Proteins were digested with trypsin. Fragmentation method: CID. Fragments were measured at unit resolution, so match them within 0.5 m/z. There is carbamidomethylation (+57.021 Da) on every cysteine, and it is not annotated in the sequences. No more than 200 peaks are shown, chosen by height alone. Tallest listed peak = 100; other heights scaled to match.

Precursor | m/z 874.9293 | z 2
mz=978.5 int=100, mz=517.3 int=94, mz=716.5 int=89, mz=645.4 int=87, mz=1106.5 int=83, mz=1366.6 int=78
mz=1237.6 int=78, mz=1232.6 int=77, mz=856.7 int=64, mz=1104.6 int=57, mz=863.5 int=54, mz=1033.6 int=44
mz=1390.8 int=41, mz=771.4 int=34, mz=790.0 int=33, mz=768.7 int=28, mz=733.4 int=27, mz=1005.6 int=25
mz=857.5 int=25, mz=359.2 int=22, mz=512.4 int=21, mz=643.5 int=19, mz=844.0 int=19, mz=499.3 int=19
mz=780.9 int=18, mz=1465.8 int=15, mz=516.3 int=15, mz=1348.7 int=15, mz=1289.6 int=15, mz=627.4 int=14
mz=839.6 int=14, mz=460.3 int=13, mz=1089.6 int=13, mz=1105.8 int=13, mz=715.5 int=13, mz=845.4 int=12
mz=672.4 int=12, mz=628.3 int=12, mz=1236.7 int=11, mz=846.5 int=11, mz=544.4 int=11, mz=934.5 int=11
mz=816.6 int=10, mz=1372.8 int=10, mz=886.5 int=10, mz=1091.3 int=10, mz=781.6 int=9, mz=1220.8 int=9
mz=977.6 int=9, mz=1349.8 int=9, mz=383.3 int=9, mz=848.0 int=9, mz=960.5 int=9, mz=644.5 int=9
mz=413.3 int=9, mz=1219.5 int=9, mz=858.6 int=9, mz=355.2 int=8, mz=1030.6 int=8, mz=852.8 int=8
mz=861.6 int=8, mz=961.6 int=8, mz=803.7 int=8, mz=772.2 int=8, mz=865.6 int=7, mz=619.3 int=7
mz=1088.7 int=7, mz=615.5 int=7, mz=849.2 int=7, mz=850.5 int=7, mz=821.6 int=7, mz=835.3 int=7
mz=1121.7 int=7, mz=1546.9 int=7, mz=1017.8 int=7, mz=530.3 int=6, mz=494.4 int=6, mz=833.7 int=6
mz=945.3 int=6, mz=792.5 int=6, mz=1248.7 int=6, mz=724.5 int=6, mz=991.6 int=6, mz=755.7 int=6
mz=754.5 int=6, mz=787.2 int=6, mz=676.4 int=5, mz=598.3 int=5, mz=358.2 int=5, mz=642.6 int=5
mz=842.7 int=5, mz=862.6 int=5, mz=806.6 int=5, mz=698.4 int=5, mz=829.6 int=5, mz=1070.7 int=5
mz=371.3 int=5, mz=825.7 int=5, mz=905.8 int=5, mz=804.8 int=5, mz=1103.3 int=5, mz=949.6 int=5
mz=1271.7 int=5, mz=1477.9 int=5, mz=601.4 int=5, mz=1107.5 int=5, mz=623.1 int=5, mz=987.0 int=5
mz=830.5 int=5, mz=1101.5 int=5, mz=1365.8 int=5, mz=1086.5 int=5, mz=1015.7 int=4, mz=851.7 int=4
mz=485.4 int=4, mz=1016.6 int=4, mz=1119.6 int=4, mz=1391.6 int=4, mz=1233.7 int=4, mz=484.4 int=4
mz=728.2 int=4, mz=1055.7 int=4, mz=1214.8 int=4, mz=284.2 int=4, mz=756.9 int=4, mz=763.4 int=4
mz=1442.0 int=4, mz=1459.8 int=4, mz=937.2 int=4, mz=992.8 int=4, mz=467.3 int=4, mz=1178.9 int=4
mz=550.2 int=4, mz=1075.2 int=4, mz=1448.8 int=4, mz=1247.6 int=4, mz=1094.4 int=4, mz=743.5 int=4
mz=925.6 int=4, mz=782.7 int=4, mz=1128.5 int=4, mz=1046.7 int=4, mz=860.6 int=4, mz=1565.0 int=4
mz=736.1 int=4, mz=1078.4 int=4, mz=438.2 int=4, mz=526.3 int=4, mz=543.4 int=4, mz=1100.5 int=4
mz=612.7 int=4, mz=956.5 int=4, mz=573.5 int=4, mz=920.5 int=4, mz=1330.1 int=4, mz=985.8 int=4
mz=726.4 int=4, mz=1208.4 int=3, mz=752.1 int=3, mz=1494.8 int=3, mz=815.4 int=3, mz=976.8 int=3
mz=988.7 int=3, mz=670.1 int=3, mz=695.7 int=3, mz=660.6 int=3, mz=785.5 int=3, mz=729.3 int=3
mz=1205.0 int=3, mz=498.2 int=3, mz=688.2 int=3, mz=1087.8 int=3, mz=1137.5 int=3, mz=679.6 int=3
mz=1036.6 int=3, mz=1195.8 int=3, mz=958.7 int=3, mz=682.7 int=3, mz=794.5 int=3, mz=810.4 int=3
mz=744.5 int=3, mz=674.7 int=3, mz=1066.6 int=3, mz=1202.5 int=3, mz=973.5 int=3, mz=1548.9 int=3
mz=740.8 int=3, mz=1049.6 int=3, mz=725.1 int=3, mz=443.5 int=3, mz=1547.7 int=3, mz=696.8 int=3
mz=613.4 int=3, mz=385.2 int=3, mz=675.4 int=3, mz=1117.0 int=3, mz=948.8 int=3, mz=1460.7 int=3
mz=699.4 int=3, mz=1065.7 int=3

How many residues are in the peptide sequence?
The peptide is 16 residues long.

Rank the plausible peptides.
VALVEMQDFAQGTSSR[Label:13C(6)15N(4)]
ID confidence: secure, 99%

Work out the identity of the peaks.
y9	978.5
y5	517.3
y7	716.5
y6	645.4
y10	1106.5
y12	1366.6
y11	1237.6
b11	1232.6
b10	1104.6
y8	863.5
b9	1033.6
b13	1390.8
b7	771.4
y14++	790.0
y13++	733.4
a9	1005.6
y3	359.2
b5	512.4
b6	643.5
y5-H2O	499.3
y13	1465.8
y12-H2O	1348.7
b12	1289.6
y6-H2O	627.4
y4	460.3
y10-NH3	1089.6
b10 isotope	1105.8
y15-H2O++	816.6
b13-H2O	1372.8
b8	886.5
y12-H2O isotope	1349.8
b4	383.3
y9-H2O	960.5
b6 isotope	644.5
a4	355.2
a6	615.5
b15-H2O	1546.9
b5-H2O	494.4
b7-NH3	754.5
y7-H2O	698.4
b12-H2O	1271.7
y10 isotope	1107.5
b11 isotope	1233.7
a5	484.4
b3	284.2
b14-H2O	1459.8
a7	743.5

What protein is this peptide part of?
Aerobic glycerol-3-phosphate dehydrogenase (glpD, Q99UH2), residues 45 to 60.